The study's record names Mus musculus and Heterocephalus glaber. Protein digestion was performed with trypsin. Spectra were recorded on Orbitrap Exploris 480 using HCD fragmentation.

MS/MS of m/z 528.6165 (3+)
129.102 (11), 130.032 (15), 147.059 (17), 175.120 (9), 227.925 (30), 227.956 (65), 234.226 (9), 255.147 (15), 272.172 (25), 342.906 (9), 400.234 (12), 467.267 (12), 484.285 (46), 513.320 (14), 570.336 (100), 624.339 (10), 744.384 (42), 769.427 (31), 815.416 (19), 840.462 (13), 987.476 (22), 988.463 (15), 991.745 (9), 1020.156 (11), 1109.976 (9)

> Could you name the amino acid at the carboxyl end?
Arginine, R.

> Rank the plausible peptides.
KAANVLGDAC(pam)GLQPR (prob. 90%)

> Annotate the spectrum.
y5 570.34; b5 484.29; y6 744.38; b8 769.43; y2 272.17; y9 987.48; y7 815.42; y2-17 255.15; y4 513.32; b9 840.46; b5-17 467.27; y3 400.23; y1 175.12